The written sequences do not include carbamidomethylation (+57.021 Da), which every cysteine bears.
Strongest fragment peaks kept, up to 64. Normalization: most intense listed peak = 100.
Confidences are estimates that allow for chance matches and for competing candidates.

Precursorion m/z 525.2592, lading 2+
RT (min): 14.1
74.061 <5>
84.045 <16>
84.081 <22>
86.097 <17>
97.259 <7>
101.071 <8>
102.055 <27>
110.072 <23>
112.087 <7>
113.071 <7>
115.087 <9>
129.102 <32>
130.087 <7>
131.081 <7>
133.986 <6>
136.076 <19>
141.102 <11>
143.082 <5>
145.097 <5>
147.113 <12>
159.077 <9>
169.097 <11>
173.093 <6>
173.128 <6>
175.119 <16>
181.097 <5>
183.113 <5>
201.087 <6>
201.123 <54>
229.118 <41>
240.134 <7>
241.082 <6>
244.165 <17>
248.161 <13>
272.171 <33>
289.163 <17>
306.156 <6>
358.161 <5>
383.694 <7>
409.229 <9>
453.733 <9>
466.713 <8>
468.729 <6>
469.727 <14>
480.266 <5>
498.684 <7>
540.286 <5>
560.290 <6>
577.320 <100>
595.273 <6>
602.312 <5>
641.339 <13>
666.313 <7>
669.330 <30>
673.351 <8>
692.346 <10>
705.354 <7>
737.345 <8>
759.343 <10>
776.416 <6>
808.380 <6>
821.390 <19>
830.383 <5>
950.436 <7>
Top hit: VEEDPAHPR
Assignment confidence: highly likely
Monoisotopic mass: 1048.4938 Da
Mass error: +9.6 ppm
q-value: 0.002
Measured neutral mass: 1048.504 Da
Residues the ladder does not order: none
Assigned peaks: {"y5": 577.320, "a2": 201.123, "b2": 229.118, "y2": 272.171, "imm. E": 102.055, "imm. H": 110.072, "y7": 821.390, "y5++": 289.163, "imm. E-H2O": 84.045, "y1": 175.119, "internal-PA": 169.097, "internal-PA-CO": 141.102, "y6": 692.346, "y3": 409.229, "y8-H2O++": 466.713, "imm. R-NH3": 112.087, "y8": 950.436, "internal-PAH": 306.156, "y5-NH3": 560.290, "b3": 358.161, "y4": 480.266}

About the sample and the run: The peptides come from proteins digested with trypsin. The data were collected using HCD fragmentation.